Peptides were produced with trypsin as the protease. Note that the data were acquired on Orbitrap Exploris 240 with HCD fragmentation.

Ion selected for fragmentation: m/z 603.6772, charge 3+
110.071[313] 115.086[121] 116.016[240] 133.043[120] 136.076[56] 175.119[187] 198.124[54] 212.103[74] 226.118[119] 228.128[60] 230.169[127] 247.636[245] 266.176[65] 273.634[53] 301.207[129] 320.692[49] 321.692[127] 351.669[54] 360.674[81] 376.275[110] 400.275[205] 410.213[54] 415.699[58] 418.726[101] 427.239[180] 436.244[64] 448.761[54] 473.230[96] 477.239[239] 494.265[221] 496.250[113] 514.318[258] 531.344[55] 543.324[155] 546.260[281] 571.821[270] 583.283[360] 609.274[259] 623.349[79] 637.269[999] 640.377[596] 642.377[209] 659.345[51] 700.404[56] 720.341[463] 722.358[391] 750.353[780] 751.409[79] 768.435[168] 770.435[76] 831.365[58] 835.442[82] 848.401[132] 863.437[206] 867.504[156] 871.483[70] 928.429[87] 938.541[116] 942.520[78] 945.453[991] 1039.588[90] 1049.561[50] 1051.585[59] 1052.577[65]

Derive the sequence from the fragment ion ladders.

The precursor ion at m/z 603.6772 carries charge 3+, so its neutral mass is 1808.010 Da.

y ions in order from the C-terminus, measured from water plus a proton (19.018):
y1 175.119: +156.101 = R
y ion 543.324: +368.205 = an unread stretch
y ion 640.377: +97.053 = P
y ion 768.435: +128.058 = Q
y ion 867.504: +99.069 = V
y ion 938.541: +71.037 = A
y ion 1039.588: +101.047 = T
Remainder from the last y ion to MH+: 769.43 = an unread stretch

b series | from N-terminus | start H+ (1.007):
b1 301.207: +300.200 = A with the terminal +229.16
b2 400.275: +99.068 = V
b3 514.318: +114.043 = N
b4 642.377: +128.059 = Q
b5 770.435: +128.058 = Q
b6 871.483: +101.048 = T
b7 942.520: +71.037 = A

From these steps alone: (tmt)-AVNQQTAVQP<368.205>R.

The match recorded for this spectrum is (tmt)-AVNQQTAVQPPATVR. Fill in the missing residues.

PATV accounts for the 368.205 gap (calc. 368.206).
Total: 1808.011 Da calculated, 1808.010 Da from the precursor.

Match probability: 0.99
Assignments: y1 at 175.119; cleaved tag at 230.169; b1 at 301.207; y6++ at 320.692; b2 at 400.275; b3 at 514.318; y5 at 543.324; y6-NH3 at 623.349; y6 at 640.377; b4 at 642.377; y7-NH3 at 751.409; y7 at 768.435; b5 at 770.435; y8 at 867.504; b6 at 871.483; y9 at 938.541; b7 at 942.520; y10 at 1039.588
Apparently also in the isolation window: (tmt)-SC(cam)C(cam)LIPQHSGTYR [z=3] - y4 at 496.250; y5 at 583.283; y6 at 720.341; y7 at 848.401; y8 at 945.453